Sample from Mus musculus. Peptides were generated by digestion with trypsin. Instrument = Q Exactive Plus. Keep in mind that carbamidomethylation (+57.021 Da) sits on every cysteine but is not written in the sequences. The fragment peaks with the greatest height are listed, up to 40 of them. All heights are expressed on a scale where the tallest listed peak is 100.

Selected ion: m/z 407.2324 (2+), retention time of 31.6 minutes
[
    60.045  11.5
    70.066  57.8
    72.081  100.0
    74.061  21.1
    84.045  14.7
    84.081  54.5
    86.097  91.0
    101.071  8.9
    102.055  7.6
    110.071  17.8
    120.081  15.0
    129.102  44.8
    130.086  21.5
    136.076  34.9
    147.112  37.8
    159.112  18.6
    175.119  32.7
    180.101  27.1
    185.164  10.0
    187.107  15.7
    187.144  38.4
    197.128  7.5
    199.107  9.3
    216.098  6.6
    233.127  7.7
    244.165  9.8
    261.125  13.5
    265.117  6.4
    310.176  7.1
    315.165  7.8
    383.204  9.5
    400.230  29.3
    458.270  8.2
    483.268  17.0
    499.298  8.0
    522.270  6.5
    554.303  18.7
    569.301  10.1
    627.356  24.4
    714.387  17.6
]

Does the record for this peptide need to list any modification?
No modifications to list.

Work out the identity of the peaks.
175.119 y1 +R | 400.230 y4 +PGA | 499.298 y5 +V | 627.356 y7 +GA | 714.387 y8 +S | 187.107 b2 +VS | 315.165 b4 +GA | 383.204 y4-17 | 159.112 a2 | 216.098 internal SGA | 60.045 S immonium | 70.066 P immonium | 72.081 V immonium

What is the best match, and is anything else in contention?
1. VSGAVPGAR: 99%

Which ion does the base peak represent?
The identity of the m/z 72.081 peak is V immonium: the immonium ion of valine.

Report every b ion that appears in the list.
b2 and b4.